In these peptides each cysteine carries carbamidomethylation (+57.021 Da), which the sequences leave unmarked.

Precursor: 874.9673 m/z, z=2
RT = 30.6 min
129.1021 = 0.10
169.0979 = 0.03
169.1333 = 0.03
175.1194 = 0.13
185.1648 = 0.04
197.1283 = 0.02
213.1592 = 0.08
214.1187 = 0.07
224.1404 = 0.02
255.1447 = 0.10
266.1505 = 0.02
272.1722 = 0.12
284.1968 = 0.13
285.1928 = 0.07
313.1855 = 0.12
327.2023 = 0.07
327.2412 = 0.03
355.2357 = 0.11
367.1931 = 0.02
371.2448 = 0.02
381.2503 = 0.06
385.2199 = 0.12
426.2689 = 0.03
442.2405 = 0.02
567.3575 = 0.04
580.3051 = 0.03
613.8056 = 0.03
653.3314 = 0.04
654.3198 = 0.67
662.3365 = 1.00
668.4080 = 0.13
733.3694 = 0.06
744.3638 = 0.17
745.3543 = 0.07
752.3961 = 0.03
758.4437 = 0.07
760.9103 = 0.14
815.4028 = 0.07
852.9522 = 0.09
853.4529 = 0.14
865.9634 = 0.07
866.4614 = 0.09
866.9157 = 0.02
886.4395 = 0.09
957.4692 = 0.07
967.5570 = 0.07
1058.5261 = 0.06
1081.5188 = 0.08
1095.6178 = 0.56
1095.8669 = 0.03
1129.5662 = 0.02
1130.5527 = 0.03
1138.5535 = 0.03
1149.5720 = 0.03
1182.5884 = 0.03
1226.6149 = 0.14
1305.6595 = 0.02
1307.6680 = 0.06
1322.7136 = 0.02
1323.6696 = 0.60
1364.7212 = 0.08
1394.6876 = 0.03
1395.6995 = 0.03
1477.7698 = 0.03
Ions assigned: 175.1194 (y(1) +R) | 744.3638 (y(8)) | 815.4028 (y(9) +A) | 886.4395 (y(10) +A) | 957.4692 (y(11) +A) | 1058.5261 (y(12) +T) | 1129.5662 (y(13) +A) | 1226.6149 (y(14) +P) | 613.8056 (y(14)++) | 1323.6696 (y(15) +P) | 662.3365 (y(15)++) | 1394.6876 (y(16) +A) | 733.3694 (y(17)++ +A) | 213.1592 (b(2) +VI) | 284.1968 (b(3) +A) | 355.2357 (b(4) +A) | 426.2689 (b(5) +A) | 1305.6595 (y(15)-H2O) | 653.3314 (y(15)-H2O++) | 185.1648 (a(2)) | 327.2412 (a(4)) | 865.9634 (precursor-H2O++) | 866.4614 (precursor-NH3++) | 169.0979 (int. AP) | 214.1187 (int. AAA) | 266.1505 (int. APP) | 327.2023 (int. IAAA) | 1395.6995 (y(16) isotope)
Suggested sequence: VIAAAPPATAAAPASAGGER, 99%
Modifications: none | Formula: C75H125N23O25 | Mass error: -0.9 ppm | Share of listed intensity explained: 50% | Bond coverage: 12 of 19 | Protein's organism: Frankia alni | Precursor neutral mass: 1747.920 Da | Order not shown by the fragments: V1-I2, P13-E19

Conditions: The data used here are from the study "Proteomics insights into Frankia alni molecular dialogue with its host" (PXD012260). Organism(s): Frankia alni ACN14a. Protease for the digest: trypsin. Instrument: Q Exactive.